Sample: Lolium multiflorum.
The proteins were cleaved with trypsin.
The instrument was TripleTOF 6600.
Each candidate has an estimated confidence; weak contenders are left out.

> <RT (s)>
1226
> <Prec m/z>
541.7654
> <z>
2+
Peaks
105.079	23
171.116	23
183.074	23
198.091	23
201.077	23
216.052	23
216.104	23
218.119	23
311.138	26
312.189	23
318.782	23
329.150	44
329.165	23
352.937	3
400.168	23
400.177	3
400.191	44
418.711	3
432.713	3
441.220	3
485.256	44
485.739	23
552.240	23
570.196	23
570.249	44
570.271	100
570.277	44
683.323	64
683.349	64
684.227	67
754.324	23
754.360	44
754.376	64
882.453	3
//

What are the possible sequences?
[Acetyl]-ASQAIEEHR
Conf.: 99%

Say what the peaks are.
183.07,b2-H2O
198.09,int(SQ-H2O)
216.10,int(SQ)
311.14,b3-H2O
312.19,y2
329.15,b3
400.18,b4
432.71,y7-H2O 2+
441.22,y3
485.26,y8 2+
552.24,y4-H2O
570.27,y4
683.35,y5
754.32,b7-NH3
754.38,y6
882.45,y7

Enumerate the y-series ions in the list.
y2, y3, y4, y5, y6, y7 and y8.

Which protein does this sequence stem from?
DUF538 family protein (QYE76_034050, A0AAD8QYF4), residues 2 to 10.

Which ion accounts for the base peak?
m/z 570.271 is labelled y4, which refers to the last 4 residues (EEHR), charge 1+.